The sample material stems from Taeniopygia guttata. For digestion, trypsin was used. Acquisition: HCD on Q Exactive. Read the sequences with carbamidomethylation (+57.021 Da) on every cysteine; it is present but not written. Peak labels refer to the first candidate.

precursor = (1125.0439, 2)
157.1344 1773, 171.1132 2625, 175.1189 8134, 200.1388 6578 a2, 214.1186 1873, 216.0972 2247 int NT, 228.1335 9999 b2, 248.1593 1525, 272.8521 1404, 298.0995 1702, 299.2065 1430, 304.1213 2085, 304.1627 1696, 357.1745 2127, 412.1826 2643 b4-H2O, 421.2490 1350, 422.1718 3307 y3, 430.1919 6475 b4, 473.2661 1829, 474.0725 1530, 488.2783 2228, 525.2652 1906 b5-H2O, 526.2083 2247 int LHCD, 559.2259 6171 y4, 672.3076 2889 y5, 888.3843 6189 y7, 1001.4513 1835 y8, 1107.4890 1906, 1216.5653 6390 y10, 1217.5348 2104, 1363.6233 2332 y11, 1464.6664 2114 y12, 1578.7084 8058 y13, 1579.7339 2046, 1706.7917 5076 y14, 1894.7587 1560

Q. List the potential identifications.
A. NLDSIKNTFSQLSELHCDK, near certain

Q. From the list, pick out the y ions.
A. y3, y4, y5, y7, y8, y10, y11, y12, y13 and y14.